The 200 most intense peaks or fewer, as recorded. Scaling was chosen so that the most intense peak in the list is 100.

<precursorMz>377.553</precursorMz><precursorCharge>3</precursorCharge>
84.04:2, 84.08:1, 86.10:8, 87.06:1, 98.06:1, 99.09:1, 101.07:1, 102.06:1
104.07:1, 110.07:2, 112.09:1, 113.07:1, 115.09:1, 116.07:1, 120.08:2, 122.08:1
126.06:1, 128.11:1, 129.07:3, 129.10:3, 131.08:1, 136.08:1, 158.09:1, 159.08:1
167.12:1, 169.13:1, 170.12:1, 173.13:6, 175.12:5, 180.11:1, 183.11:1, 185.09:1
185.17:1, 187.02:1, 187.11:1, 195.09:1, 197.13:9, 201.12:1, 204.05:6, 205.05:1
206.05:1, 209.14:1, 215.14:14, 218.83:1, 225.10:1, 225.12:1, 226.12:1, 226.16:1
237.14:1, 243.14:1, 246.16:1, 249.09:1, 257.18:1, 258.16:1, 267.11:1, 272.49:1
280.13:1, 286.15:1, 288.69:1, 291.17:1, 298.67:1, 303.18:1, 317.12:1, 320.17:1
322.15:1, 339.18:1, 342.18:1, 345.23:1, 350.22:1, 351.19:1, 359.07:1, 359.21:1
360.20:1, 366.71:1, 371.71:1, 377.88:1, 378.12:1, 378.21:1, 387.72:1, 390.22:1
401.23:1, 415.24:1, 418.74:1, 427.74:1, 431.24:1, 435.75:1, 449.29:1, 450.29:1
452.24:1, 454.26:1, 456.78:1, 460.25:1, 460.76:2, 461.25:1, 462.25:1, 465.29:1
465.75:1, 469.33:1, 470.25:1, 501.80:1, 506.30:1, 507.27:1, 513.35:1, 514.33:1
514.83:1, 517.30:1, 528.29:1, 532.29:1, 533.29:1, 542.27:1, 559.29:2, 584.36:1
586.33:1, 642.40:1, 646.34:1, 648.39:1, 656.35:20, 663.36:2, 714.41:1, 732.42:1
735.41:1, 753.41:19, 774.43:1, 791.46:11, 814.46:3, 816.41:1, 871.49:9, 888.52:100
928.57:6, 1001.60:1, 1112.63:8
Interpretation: EIPKRFGQR (near certain)
Modified residues: none
Monoisotopic mass: 1129.6356 Da
Share of listed intensity explained: 55%
Residues the ladder does not order: none
Matched peaks: 175.12 [y1+]; 303.18 [y2+]; 360.20 [y3+]; 507.27 [y4+]; 663.36 [y5+]; 791.46 [y6+]; 888.52 [y7+]; 1001.60 [y8+]; 243.14 [b2+]; 158.09 [y1-NH3+]; 286.15 [y2-NH3+]; 646.34 [y5-NH3+]; 774.43 [y6-NH3+]; 387.72 [y6-NH3++]; 871.49 [y7-NH3+]; 225.12 [b2-H2O+]; 470.25 [b8-NH3++]; 102.06 [a1+]; 215.14 [a2+]; 226.16 [PK internal]; 714.41 [PKRFGQ internal]; 84.04 [immonium E-H2O]; 84.08 [immonium K-NH3]; 86.10 [immonium L/I]; 101.07 [immonium Q]; 112.09 [immonium R-NH3]; 120.08 [immonium F]

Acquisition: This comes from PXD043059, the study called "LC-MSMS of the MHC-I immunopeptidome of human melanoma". Biological source: Homo sapiens. Sample preparation did not include digestion with a protease. For these measurements the instrument was orbitrap.